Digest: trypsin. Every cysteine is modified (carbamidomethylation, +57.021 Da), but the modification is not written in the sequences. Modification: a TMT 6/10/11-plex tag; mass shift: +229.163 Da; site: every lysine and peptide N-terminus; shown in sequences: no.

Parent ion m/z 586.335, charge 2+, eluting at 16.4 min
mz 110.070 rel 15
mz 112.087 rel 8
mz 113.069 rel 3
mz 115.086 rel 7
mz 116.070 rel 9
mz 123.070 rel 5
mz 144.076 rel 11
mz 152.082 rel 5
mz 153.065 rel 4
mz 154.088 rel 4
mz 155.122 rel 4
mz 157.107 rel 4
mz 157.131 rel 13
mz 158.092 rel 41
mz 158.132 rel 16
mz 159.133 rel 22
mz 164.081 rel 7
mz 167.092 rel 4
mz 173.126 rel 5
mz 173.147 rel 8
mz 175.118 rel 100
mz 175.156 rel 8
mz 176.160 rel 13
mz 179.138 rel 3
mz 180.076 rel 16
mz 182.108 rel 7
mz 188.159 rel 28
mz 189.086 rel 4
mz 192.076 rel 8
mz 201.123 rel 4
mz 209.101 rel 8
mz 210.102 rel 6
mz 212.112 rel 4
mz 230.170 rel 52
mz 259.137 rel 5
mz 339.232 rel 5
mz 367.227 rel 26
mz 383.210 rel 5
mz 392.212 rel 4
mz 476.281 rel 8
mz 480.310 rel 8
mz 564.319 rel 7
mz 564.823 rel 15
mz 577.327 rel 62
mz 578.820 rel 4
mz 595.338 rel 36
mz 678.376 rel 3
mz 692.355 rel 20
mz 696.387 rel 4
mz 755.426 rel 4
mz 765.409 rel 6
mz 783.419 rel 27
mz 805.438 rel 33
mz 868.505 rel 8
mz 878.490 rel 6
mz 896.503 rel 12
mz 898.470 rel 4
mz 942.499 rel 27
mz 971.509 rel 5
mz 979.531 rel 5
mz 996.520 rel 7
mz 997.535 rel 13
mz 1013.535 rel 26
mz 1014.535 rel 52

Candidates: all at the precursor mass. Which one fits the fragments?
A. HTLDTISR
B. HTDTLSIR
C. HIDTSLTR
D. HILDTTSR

HIDTSLTR, option C.

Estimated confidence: 99%
Fragment matches:
mz,ion
175.118,y1+
577.327,y5+
230.170,intact tag
158.092,y1-NH3+
595.338,b3+
805.438,y7+
783.419,b5+
367.227,b1+
692.355,y6+
110.070,imm(H)
896.503,b6+
480.310,b2+
476.281,y4+
112.087,imm(R-NH3)
868.505,a6+
878.490,b6-H2O+
765.409,b5-H2O+
173.126,SL-CO internal
339.232,a1+
979.531,b7-H2O+
259.137,y2-NH3+
383.210,b5-H2O++
392.212,b5++
201.123,SL internal
755.426,a5+
189.086,TS internal
157.107,y1-H2O+
696.387,b4+
678.376,b4-H2O+